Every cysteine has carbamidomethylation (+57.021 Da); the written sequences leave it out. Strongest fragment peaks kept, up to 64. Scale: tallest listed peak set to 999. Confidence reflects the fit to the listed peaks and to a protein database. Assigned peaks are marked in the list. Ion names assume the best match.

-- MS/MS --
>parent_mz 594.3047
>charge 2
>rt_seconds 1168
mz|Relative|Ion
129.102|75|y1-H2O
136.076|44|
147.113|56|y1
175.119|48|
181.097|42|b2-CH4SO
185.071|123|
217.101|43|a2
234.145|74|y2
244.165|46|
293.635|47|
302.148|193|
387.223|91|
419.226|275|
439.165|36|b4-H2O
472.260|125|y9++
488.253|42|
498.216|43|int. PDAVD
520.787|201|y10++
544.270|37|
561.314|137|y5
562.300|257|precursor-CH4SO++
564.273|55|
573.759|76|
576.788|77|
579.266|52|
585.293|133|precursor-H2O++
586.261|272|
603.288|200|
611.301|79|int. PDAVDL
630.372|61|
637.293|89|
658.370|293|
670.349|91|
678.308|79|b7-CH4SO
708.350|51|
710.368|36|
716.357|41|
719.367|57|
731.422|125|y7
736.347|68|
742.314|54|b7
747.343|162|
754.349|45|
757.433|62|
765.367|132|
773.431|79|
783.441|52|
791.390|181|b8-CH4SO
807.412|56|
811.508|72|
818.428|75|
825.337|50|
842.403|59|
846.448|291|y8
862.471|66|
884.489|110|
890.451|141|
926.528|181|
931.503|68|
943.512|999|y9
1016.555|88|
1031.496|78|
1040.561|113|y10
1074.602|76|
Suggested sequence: M[Oxidation]PPDAVDLVSK
How sure: very strong, 99%
Next best: none found
Formula: C51H86N12O18S; Precursor error: +3.8 ppm; Explained intensity: 43%; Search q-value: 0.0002

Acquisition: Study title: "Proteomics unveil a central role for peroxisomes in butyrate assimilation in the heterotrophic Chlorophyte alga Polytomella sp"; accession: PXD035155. Sample organism: Polytomella sp. SAG 198.80. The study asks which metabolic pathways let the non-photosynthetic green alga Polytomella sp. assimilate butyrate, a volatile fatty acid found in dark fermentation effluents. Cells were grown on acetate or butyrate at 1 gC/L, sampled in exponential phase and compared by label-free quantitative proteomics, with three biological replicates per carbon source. Sample details: strain: SAG 198.80; material: cells; medium: HAP medium with acetate (1 gC/L); time: exponential growth phase. Proteolysis was carried out with trypsin. Analysis was carried out on Q Exactive HF.